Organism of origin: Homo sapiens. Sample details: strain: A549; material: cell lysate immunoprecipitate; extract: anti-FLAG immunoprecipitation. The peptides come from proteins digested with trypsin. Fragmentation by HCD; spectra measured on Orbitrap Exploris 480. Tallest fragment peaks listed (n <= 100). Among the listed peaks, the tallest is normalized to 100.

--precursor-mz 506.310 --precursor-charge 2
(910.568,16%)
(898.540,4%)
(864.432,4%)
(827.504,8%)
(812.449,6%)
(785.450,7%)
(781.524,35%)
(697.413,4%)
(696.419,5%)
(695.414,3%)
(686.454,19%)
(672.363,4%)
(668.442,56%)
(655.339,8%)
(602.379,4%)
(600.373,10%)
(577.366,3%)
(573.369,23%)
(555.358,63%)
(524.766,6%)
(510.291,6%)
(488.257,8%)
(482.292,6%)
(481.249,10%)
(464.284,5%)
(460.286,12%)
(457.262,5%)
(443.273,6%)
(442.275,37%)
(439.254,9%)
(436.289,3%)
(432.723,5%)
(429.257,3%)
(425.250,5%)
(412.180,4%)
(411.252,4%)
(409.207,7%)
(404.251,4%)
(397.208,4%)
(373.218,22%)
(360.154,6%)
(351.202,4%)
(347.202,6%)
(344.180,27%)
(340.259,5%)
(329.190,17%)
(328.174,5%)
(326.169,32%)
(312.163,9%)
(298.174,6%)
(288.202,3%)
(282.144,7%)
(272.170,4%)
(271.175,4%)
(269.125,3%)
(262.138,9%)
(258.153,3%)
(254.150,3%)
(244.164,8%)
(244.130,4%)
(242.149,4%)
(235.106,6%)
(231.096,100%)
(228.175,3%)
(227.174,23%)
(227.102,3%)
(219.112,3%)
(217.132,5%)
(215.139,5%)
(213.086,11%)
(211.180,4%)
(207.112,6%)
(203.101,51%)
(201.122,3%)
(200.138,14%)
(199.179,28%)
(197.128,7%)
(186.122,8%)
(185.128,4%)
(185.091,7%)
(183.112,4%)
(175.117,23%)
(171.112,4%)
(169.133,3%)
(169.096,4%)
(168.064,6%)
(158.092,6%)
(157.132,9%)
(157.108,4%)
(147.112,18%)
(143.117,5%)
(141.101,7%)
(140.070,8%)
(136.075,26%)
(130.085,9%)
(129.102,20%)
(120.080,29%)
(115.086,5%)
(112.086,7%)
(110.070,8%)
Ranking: none found
Observed mass: 1010.605 Da